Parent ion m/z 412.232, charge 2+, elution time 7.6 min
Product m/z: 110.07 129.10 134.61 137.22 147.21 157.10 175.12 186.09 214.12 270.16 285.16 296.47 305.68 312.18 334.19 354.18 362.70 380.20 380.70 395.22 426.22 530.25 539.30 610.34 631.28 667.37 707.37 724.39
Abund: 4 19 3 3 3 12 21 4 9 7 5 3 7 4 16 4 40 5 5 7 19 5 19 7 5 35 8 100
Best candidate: VGGALNHR
Assignment confidence: 99%
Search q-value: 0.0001 | Order taken from the database: none
Peak labels: 110.07 -> imm. H, 129.10 -> a2, 157.10 -> b2, 175.12 -> y1, 186.09 -> int. GGA, 214.12 -> b3, 270.16 -> y4(2+), 285.16 -> b4, 305.68 -> y5(2+), 312.18 -> y2, 334.19 -> y6(2+), 354.18 -> y7-NH3(2+), 362.70 -> y7(2+), 426.22 -> y3, 539.30 -> y4, 610.34 -> y5, 667.37 -> y6, 707.37 -> y7-NH3, 724.39 -> y7

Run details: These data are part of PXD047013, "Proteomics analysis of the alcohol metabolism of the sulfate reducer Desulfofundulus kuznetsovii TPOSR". The sample was taken from Desulfofundulus sp. TPOSR. The protease here was trypsin. How were the spectra acquired? On Orbitrap Exploris 480, using HCD.